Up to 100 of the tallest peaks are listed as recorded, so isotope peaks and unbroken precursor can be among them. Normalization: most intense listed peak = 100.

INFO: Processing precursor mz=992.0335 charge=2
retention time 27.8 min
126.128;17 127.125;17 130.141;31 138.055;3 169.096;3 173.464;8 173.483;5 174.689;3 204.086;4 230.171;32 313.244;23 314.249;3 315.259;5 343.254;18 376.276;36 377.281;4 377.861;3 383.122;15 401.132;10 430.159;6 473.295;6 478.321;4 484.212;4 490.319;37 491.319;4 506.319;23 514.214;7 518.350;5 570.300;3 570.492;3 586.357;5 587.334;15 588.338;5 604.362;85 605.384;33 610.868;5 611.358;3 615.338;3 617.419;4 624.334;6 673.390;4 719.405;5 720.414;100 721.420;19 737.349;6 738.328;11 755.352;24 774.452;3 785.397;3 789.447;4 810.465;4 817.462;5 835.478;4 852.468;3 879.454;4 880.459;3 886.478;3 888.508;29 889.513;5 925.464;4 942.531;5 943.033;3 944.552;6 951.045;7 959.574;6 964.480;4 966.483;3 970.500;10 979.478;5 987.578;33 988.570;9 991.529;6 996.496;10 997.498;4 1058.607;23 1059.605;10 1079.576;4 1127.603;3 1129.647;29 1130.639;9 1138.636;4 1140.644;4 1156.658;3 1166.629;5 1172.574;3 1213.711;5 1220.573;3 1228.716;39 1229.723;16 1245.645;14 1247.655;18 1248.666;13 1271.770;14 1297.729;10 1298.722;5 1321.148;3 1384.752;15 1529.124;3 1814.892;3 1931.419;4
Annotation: 376.28 is y1; 490.32 is y2; 604.36 is y3; 755.35 is y4; 925.46 is y6; 996.50 is y7; 343.25 is b1; 506.32 is b2; 605.38 is b3; 720.41 is b4; 817.46 is b5; 888.51 is b6; 987.58 is b7; 1058.61 is b8; 1129.65 is b9; 1228.72 is b10; 473.30 is y2-NH3; 587.33 is y3-NH3; 737.35 is y4-H2O; 738.33 is y4-NH3; 979.48 is y7-NH3; 315.26 is a1; 478.32 is a2; 959.57 is a7; 169.10 is internal-PA; 230.17 is tag ion; 126.13 is tag reporter; 127.13 is tag reporter; 130.14 is tag reporter; 377.28 is y1 M+1; 491.32 is y2 M+1; 588.34 is y3-NH3 M+1; 721.42 is b4 M+1; 889.51 is b6 M+1; 997.50 is y7 M+1; 1059.61 is b8 M+1; 1229.72 is b10 M+1
Top candidate: (+229.16)-LYVDPAVAAVC(+47.98)NNK(+229.16) (good)
Precursor error: -1.2 ppm
Intensity explained: 67%
Bond coverage: 13 of 13
Precursor neutral mass: 1982.052 Da

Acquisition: Origin (species): Chlamydomonas reinhardtii. enzyme=trypsin. Peptides were fragmented with HCD and the spectra were recorded on Orbitrap Fusion.